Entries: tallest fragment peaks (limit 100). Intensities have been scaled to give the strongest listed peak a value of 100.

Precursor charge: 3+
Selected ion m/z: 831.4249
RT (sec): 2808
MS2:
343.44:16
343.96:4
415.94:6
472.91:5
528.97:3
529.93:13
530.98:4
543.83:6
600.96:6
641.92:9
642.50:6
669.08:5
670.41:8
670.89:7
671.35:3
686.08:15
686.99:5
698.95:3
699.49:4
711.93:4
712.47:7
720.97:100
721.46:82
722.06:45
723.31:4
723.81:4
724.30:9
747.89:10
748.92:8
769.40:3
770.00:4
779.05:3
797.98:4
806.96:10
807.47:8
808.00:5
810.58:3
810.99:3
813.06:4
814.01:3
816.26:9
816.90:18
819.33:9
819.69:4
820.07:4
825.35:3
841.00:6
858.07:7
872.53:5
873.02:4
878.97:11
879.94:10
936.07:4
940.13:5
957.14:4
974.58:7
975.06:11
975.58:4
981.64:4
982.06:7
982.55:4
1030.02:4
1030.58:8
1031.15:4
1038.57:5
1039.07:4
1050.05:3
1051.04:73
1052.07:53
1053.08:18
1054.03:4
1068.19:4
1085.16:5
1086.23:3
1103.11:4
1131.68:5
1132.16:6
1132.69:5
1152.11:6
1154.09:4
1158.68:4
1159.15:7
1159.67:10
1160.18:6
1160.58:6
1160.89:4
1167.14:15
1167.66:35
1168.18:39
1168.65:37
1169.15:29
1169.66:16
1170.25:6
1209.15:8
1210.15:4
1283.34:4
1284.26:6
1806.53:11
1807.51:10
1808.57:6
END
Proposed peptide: [+229.1629]-GEQGFMGN[+0.9840]TGPTGAVGDRGPK[+229.1629], high, 98%
Bonds covered: 16 of 20; Organism: Homo sapiens; Neutral mass: 2491.253 Da; Residues the ladder does not order: P11-T12, G13-A14, G16-D17, P20-K21
Fragment assignments: 343.44 y4²⁺ | 415.94 b2 | 472.91 y2 | 529.93 y3 | 530.98 y3 iso1 | 543.83 b3 | 600.96 b4 | 641.92 y11²⁺ | 669.08 y4-NH3 | 686.08 y4 | 686.99 y4 iso1 | 720.97 y13²⁺ | 747.89 b5 | 806.96 y15²⁺ | 858.07 y6 | 872.53 y16²⁺ | 878.97 b6 | 936.07 b7 | 940.13 y7-NH3 | 957.14 y7 | 975.06 y18²⁺ | 981.64 b18²⁺ | 1038.57 y19²⁺ | 1051.04 b8 | 1052.07 b8 iso1 | 1068.19 y9-NH3 | 1085.16 y9 | 1086.23 y9 iso1 | 1103.11 y20²⁺ | 1152.11 b9 | 1209.15 b10 | 1210.15 b10 iso1 | 1283.34 y11 | 1806.53 b17 | 1807.51 b17 iso1

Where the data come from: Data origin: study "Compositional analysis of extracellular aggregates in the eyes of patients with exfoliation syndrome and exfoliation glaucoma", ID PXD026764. The biological source of the sample is Homo sapiens. For digestion, trypsin was used. Data were collected with CID fragmentation on Orbitrap Fusion. Fragments were measured at unit resolution, so match them within 0.5 m/z.